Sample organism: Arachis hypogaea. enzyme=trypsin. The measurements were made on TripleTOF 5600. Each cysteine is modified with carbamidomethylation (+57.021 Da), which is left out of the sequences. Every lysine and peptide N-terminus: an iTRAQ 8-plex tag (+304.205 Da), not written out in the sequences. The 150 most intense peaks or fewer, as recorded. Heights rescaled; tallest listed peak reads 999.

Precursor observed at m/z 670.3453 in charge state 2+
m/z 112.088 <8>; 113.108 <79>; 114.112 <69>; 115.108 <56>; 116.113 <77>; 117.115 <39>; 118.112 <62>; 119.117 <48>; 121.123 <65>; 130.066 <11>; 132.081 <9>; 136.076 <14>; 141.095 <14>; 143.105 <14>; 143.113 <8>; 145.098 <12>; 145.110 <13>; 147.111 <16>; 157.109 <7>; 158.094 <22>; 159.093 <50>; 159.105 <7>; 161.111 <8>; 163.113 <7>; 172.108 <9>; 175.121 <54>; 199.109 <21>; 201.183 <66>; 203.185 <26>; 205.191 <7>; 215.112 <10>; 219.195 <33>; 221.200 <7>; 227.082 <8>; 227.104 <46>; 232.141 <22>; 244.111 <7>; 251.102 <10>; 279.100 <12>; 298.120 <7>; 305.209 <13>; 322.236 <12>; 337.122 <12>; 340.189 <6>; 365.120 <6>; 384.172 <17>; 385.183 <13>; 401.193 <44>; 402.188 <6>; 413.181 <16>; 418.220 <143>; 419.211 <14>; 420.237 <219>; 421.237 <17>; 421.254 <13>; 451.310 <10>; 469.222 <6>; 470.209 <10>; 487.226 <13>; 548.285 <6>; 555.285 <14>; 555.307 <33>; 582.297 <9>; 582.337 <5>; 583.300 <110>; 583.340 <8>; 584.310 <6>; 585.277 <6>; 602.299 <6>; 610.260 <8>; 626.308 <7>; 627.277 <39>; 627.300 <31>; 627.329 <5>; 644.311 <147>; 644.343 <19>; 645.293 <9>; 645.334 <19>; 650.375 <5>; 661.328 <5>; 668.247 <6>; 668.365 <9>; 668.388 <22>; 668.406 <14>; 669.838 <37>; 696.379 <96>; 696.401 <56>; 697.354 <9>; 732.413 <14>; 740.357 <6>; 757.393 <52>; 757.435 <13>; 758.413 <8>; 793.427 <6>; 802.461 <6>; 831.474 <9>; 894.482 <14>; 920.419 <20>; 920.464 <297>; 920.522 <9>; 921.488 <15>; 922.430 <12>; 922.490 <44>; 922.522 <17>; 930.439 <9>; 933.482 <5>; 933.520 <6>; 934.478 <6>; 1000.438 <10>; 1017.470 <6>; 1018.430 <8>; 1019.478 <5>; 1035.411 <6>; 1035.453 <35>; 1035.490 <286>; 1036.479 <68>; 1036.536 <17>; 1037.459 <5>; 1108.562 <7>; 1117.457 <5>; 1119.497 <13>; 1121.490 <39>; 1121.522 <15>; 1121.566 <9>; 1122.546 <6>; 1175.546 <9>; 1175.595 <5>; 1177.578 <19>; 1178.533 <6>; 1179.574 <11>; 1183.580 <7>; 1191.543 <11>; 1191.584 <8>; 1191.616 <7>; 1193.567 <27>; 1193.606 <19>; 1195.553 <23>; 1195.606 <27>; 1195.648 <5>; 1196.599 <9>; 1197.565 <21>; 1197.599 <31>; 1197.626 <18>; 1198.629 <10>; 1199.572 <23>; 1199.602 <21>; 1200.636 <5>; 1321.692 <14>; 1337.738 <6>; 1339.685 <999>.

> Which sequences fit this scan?
DYLPEWGR
P(correct): 99%

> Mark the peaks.
  1339.685 precursor+
  920.464 y7+
  420.237 b1+
  644.311 y5+
  418.220 y3+
  583.300 b2+
  696.379 b3+
  113.108 reporter ion
  116.113 reporter ion
  114.112 reporter ion
  121.123 reporter ion
  118.112 reporter ion
  115.108 reporter ion
  175.121 y1+
  757.393 y6+
  159.093 imm(W)
  119.117 reporter ion
  922.490 b5+
  401.193 y3-NH3+
  627.277 y5-NH3+
  117.115 reporter ion
  555.307 a2+
  668.388 a3+
  158.094 y1-NH3+
  232.141 y2+
  421.237 b1+ isotope
  413.181 PEW internal
  894.482 a5+
  136.076 imm(Y)
  305.209 whole tag
  215.112 y2-NH3+
  112.088 imm(R-NH3)
  626.308 y5-H2O+
  157.109 y1-H2O+
  1108.562 b6+
  793.427 b4+
  340.189 LPE internal
  740.357 y6-NH3+